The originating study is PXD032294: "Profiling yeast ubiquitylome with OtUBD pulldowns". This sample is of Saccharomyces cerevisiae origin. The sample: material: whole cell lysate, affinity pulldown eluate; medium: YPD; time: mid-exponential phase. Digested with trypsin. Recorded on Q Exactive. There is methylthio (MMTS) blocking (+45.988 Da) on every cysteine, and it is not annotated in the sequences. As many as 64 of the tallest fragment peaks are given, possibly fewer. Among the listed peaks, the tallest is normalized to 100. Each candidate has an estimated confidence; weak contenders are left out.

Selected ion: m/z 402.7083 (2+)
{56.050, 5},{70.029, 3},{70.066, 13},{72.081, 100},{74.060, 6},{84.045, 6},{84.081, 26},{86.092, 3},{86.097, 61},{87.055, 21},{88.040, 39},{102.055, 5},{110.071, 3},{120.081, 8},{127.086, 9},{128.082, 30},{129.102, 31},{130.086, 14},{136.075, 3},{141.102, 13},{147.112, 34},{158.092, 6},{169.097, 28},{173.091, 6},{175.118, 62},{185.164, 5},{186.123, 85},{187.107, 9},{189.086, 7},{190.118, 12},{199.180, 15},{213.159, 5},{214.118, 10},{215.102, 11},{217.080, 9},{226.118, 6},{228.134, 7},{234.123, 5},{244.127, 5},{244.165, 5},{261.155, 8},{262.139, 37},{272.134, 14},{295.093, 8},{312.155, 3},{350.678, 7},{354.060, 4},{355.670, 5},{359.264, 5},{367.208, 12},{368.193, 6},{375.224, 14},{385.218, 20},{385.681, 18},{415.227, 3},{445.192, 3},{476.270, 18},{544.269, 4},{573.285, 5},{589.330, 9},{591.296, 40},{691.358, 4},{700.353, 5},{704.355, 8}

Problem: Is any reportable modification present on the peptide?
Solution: No, none to report.

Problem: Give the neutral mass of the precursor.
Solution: With 1.00728 as the proton mass, (m/z − 1.00728) × 2 = 803.402 Da.

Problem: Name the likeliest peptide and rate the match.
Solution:
* NVDTIDK (99%)

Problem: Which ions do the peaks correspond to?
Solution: 72.081 imm V | 74.060 imm T | 84.081 imm K-NH3 | 86.097 imm L/I | 87.055 a1 | 88.040 imm D | 129.102 y1-H2O | 130.086 y1-NH3 | 147.112 y1 | 186.123 a2 | 187.107 internal VD-CO | 189.086 internal DT-CO | 214.118 b2 | 215.102 internal VD | 217.080 internal DT | 244.127 y2-H2O | 262.139 y2 | 375.224 y3 | 445.192 internal DTID | 476.270 y4 | 573.285 y5-H2O | 591.296 y5

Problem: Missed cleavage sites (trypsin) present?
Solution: Missed sites: 0.